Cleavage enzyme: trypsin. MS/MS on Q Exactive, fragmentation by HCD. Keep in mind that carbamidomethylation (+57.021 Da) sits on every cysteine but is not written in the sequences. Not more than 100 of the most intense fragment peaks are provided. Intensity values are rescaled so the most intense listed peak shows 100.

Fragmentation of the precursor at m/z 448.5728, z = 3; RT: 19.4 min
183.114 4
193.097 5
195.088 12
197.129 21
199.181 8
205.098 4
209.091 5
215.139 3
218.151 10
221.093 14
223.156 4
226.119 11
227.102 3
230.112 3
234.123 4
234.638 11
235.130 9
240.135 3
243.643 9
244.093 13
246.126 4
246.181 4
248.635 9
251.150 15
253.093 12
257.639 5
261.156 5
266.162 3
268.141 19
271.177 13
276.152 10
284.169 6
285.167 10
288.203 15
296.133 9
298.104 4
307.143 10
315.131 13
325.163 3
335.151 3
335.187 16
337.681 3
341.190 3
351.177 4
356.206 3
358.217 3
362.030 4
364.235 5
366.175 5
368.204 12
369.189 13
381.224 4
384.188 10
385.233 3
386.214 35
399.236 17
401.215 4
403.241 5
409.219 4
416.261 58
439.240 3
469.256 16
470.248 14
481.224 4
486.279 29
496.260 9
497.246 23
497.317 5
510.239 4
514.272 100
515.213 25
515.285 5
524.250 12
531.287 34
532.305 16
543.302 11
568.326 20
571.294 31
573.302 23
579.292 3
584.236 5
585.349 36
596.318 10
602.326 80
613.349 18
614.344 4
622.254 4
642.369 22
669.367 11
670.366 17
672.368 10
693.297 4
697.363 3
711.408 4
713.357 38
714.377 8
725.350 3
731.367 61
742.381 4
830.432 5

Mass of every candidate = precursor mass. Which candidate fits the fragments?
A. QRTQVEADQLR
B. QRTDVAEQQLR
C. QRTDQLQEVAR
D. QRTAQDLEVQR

A, that is, QRTQVEADQLR.

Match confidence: very high
What each peak is: 288.203 is y2, 416.261 is y3, 531.287 is y4, 602.326 is y5, 731.367 is y6, 830.432 is y7, 285.167 is b2, 386.214 is b3, 514.272 is b4, 257.639 is b4^2, 742.381 is b6, 271.177 is y2-17, 399.236 is y3-17, 713.357 is y6-18, 268.141 is b2-17, 368.204 is b3-18, 369.189 is b3-17, 496.260 is b4-18, 497.246 is b4-17, 248.635 is b4-18^2, 596.318 is b5-17, 725.350 is b6-17, 358.217 is a3, 486.279 is a4, 230.112 is int(TQ), 244.093 is int(DQ), 315.131 is int(ADQ)